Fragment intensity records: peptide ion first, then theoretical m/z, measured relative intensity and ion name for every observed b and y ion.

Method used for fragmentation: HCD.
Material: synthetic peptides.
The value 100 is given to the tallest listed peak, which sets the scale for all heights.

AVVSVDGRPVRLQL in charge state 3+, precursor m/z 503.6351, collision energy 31
132.102   1% (y1+) / 171.113   16% (b2+) / 270.181   2% (b3+) / 469.798   18% (y8++) /
527.312   5% (y9++) / 576.846   9% (y10++) / 620.362   54% (y11++) / 669.896   100% (y12++) /
719.430   2% (y13++) / 725.467   2% (y6+)

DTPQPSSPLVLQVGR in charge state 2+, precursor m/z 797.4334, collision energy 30
232.140   2% (y2+) / 331.209   1% (y3+) / 441.282   1% (y8++) / 442.193   4% (b4+) /
459.267   3% (y4+) / 572.352   5% (y5+) / 576.840   14% (y11++) / 671.420   2% (y6+) /
689.396   21% (y13++) / 739.920   1% (y14++) / 881.557   15% (y8+) / 968.589   6% (y9+) /
1055.621   5% (y10+) / 1152.674   100% (y11+) / 1280.732   3% (y12+) / 1377.785   2% (y13+)

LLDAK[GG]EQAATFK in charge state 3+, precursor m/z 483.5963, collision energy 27
147.113   28% (y1+) / 227.175   82% (b2+) / 294.181   37% (y2+) / 328.192   4% (b5++) /
342.202   20% (b3+) / 392.714   4% (b6++) / 395.229   43% (y3+) / 413.239   8% (b4+) /
456.743   2% (b7++) / 466.266   63% (y4+) / 492.261   5% (b8++) / 518.775   76% (y8++) /
537.303   92% (y5+) / 554.293   48% (y9++) / 611.807   99% (y10++) / 655.377   12% (b5+) /
665.362   57% (y6+) / 668.349   74% (y11++) / 784.420   8% (b6+) / 794.404   100% (y7+) /
1036.542   10% (y8+)

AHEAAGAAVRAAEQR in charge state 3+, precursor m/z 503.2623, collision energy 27
209.103   16% (b2+) / 303.178   4% (y2+) / 338.146   6% (b3+) / 409.183   1% (b4+) /
503.257   100% (y4+) / 514.783   3% (y10++) / 550.302   5% (y11++) / 585.821   17% (y12++) /
603.305   2% (b13++) / 650.342   47% (y13++)

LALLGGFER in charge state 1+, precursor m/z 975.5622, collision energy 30
175.119   100% (y1+) / 185.128   20% (b2+) / 298.213   53% (b3+) / 304.162   7% (y2+) /
508.251   8% (y4+) / 565.273   15% (y5+) / 672.408   12% (b7+) / 678.357   9% (y6+)

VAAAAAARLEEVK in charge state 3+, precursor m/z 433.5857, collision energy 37
147.113   100% (y1+) / 171.113   79% (b2+) / 242.150   13% (b3+) / 246.181   64% (y2+) /
375.224   5% (y3+) / 458.267   7% (y8++) / 493.785   18% (y9++) / 504.266   4% (y4+) /
529.304   25% (y10++) / 564.822   22% (y11++) / 600.341   12% (y12++) / 617.350   5% (y5+) /
773.452   8% (y6+) / 844.489   24% (y7+) / 915.526   46% (y8+) / 986.563   53% (y9+) /
1053.569   6% (b11+) / 1057.600   30% (y10+) / 1128.637   3% (y11+)